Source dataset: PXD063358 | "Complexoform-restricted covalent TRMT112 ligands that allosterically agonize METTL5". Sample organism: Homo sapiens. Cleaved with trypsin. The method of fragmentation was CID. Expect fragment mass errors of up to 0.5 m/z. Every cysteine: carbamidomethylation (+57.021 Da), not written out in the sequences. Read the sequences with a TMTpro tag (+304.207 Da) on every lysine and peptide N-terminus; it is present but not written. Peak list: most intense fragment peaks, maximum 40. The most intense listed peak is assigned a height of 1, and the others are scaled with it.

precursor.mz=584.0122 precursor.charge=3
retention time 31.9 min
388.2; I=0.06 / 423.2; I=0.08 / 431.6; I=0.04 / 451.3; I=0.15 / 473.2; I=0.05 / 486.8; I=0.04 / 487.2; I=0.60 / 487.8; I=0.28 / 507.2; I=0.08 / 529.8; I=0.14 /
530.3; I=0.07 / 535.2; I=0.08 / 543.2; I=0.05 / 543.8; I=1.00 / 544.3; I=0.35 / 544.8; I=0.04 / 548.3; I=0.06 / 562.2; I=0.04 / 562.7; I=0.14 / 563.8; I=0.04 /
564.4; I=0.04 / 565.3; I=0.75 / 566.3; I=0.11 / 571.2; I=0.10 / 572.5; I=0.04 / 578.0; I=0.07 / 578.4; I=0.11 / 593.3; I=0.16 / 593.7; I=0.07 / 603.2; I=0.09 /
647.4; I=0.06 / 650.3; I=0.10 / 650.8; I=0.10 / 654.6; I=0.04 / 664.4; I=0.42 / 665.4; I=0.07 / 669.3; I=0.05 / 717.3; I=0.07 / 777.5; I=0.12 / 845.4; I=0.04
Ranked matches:
1. HFQQQLVNK [high]
Modified residues: only the fixed ones
Elemental formula: C67[13C]14H130N18[15N]4O20
Calculated monoisotopic mass: 1749.0183 Da
Precursor error: -2.0 ppm
Explained intensity: 63%
Cleavages seen: 6 of 8
Source protein: FAST kinase domain-containing protein 1, mitochondrial (FASTKD1, Q53R41)
Position in protein: 207-215
Species: Homo sapiens
Observed mass: 1749.015 Da
Stretches of unproven order: H1-Q3
Peak labels:
m/z 423.2: b(4)(2+)
m/z 451.3: y(1)
m/z 487.2: b(5)(2+)
m/z 543.8: b(6)(2+)
m/z 548.3: y(2)-NH3
m/z 565.3: y(2)
m/z 566.3: y(2) iso1
m/z 593.3: b(7)(2+)
m/z 647.4: y(3)-NH3
m/z 650.8: b(8)(2+)
m/z 664.4: y(3)
m/z 665.4: y(3) iso1
m/z 717.3: b(3)
m/z 777.5: y(4)
m/z 845.4: b(4)